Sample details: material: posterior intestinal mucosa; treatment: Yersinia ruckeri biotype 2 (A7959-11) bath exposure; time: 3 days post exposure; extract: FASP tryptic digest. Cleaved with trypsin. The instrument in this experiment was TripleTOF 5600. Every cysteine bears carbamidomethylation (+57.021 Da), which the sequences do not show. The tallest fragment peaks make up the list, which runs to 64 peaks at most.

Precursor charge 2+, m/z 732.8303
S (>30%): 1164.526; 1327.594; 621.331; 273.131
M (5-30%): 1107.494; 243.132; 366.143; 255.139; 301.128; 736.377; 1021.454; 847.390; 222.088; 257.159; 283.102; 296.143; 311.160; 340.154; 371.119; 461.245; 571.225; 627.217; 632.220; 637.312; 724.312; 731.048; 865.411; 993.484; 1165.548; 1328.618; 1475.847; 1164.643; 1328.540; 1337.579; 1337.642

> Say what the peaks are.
{"y5": 621.331, "y6 +D": 736.377, "y7 +E": 865.411, "y9 +NQ": 1107.494, "y10 +G": 1164.526, "y11 +Y": 1327.594, "b2 +HY": 301.128, "y7-H2O": 847.390, "a2": 273.131, "parent-NH3++": 724.312}

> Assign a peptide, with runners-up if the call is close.
HYGNQEDVSYPR (high, 99%)

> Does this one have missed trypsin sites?
No site was missed.

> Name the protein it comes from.
Phosphoglucomutase 2 (A0A8K9UPU1), residues 496 to 507; it is shared, with other genes numbering 7.

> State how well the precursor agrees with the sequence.
The calculated m/z equals 732.8288; accordingly, the error equals +2.1 ppm.

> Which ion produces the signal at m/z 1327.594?
m/z: 1327.594 | Ion: y11 | Description: the last 11 residues (YGNQEDVSYPR), charge 1+